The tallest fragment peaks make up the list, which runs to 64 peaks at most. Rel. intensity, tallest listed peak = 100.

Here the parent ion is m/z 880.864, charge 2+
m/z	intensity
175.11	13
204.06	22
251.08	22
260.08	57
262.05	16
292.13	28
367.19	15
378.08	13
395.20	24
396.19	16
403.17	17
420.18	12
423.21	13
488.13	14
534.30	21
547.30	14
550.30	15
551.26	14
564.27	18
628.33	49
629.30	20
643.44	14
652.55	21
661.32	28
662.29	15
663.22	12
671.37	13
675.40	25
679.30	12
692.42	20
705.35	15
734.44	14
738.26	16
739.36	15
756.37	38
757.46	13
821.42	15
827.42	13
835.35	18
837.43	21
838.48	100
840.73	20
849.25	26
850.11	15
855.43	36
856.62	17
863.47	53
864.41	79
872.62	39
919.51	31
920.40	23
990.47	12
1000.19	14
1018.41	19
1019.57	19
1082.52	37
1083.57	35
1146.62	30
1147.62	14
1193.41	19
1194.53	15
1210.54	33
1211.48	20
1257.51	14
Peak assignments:
204.06 → y2
367.19 → y3
628.33 → y5
756.37 → y6
919.51 → y7
1082.52 → y8
1210.54 → y9
837.43 → y13++
260.08 → b3
423.21 → b4
551.26 → b5
679.30 → b6
738.26 → y6-H2O
534.30 → b5-NH3
661.32 → b6-H2O
395.20 → a4
629.30 → y5 M+1
757.46 → y6 M+1
920.40 → y7 M+1
1211.48 → y9 M+1
Call: SGDYQQYYQNM[+15.9949]YGK (very high, 99%)
Formula: C77H105N19O27S
Theoretical neutral mass: 1759.7148 Da
Intensity explained: 34%
Backbone bonds with an ion: 10 of 13
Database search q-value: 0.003
Precursor neutral mass: 1759.713 Da

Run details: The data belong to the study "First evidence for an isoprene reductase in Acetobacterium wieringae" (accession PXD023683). Recorded for this sample: organism: enrichment culture (Acetobacterium wieringae and Comamonas sp.); material: cells; medium: H2/bicarbonate minimal medium; treatment: no isoprene; time: 10 days. The protease used was trypsin. The fragmentation method was HCD, and the measurements were made on Orbitrap Fusion Lumos. MS2 resolution: low (0.5 m/z tolerance).